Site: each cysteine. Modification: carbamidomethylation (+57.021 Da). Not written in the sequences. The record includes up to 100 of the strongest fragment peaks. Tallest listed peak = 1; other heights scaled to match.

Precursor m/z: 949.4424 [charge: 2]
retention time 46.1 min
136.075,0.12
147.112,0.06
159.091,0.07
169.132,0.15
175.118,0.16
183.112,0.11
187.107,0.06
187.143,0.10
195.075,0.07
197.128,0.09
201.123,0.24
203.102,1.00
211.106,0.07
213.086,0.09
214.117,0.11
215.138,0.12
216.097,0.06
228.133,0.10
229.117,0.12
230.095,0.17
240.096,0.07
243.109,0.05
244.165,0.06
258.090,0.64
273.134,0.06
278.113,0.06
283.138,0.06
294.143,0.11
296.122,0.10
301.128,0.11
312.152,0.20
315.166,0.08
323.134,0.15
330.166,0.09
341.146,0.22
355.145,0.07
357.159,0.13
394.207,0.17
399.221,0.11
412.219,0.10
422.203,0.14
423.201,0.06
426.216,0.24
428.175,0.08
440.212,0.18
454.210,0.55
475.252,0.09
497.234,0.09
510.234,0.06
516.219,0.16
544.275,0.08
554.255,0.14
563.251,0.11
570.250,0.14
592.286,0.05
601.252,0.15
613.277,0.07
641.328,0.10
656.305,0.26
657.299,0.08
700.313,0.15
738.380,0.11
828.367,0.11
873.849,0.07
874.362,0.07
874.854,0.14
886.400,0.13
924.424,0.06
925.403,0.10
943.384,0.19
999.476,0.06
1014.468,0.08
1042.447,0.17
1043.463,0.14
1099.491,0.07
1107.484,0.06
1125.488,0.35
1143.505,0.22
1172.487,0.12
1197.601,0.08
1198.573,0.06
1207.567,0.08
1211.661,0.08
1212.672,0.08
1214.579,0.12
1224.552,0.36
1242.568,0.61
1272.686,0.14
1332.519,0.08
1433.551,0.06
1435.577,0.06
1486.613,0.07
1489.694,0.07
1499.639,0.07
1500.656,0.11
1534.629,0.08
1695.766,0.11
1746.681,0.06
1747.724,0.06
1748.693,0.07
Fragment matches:
mz,ion
203.102,y2+ +PS
399.221,y4+ +PV
656.305,y6+ +PC
1198.573,y11+
301.128,b2+ +HY
516.219,b4+ +TN
613.277,b5+ +P
700.313,b6+ +S
828.367,b7+ +Q
943.384,b8+ +D
1042.447,b9+ +V
1143.505,b10+ +T
1242.568,b11+ +V
1499.639,b13+ +PC
1695.766,b15+ +PV
1125.488,b10-H2O+
563.251,b10-H2O++
1224.552,b11-H2O+
273.134,a2+
1214.579,a11+
355.145,internal PCP
357.159,internal VPC
428.175,internal PSQD
454.210,internal VPCP
136.075,imm. Y
Match: HYTNPSQDVTVPCPVPS
ID confidence: 0.99
Modifications: only the fixed ones | Error: +1.4 ppm | Matched intensity: 40% | From protein: Immunoglobulin heavy constant alpha 1 (IGHA1, P01876) | Protein positions: 89-105 | Protein's organism: Homo sapiens | Neutral mass: 1896.870 Da | Specificity: one end was not made by the enzyme | Residues whose order the peaks leave open: H1-Y2, T3-N4, P12-C13, P14-V15, P16-S17

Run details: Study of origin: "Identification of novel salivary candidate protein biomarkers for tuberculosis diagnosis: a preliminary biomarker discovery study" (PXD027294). Source species: Homo sapiens. Sample conditions: material: saliva. Proteins were subjected to digestion with trypsin. The instrument was Q Exactive, and the fragmentation method was HCD.